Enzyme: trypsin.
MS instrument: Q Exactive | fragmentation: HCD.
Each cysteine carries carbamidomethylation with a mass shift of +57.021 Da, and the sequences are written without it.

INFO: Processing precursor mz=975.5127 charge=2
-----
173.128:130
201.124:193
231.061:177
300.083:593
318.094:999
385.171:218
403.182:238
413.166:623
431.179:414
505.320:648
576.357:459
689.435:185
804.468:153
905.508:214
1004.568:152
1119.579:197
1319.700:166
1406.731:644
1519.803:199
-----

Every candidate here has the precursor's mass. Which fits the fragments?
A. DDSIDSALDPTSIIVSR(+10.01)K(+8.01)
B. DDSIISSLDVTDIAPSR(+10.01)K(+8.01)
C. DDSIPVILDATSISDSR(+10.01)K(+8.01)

Result: B, DDSIISSLDVTDIAPSR(+10.01)K(+8.01).

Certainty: almost certain, 99%
Assigned peaks: 318.094 [b3]; 505.320 [y4]; 413.166 [b4-H2O]; 300.083 [b3-H2O]; 576.357 [y5]; 431.179 [b4]; 403.182 [a4]; 905.508 [y8]; 201.124 [internal SI]; 689.435 [y6]; 231.061 [b2]; 804.468 [y7]; 1004.568 [y9]; 173.128 [internal SI-CO]